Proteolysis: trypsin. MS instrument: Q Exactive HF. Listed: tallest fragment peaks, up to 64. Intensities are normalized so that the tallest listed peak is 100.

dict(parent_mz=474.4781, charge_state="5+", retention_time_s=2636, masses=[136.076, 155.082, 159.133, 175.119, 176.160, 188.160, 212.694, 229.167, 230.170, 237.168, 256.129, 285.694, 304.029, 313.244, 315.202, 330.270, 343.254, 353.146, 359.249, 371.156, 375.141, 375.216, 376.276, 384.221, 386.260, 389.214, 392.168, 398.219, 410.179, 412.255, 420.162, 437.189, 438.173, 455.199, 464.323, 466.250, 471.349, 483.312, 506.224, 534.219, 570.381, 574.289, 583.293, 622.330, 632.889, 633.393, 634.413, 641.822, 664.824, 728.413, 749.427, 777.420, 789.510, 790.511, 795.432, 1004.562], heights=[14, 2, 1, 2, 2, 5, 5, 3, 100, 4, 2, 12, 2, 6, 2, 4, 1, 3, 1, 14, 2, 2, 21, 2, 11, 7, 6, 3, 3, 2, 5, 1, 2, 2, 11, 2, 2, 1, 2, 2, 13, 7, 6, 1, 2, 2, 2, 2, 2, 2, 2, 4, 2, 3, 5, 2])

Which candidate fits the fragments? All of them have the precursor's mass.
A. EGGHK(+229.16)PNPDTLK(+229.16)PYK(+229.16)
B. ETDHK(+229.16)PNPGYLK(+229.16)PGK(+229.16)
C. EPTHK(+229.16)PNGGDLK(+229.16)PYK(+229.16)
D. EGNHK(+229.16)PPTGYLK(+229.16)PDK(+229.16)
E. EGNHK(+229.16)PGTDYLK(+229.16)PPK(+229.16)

The answer is E, EGNHK(+229.16)PGTDYLK(+229.16)PPK(+229.16). Ion matches (b and y): 1 for A, 1 for B, 1 for C, 4 for D and 10 for E.

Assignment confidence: near certain
Explained peaks:
136.076 → Imm-Y
230.170 → intact tag
237.168 → y2^2+
256.129 → int PGT
285.694 → y3^2+
359.249 → y1-NH3
371.156 → int PGTD
376.276 → y1
389.214 → b5-H2O^2+
398.219 → b5^2+
410.179 → a4
420.162 → b4-H2O
438.173 → b4
464.323 → y4^2+
466.250 → b7-H2O^2+
534.219 → int PGTDY
570.381 → y3
574.289 → b9-H2O^2+
583.293 → b9^2+
634.413 → int YLK(+229.16)
664.824 → b10^2+
777.420 → b5-H2O
795.432 → b5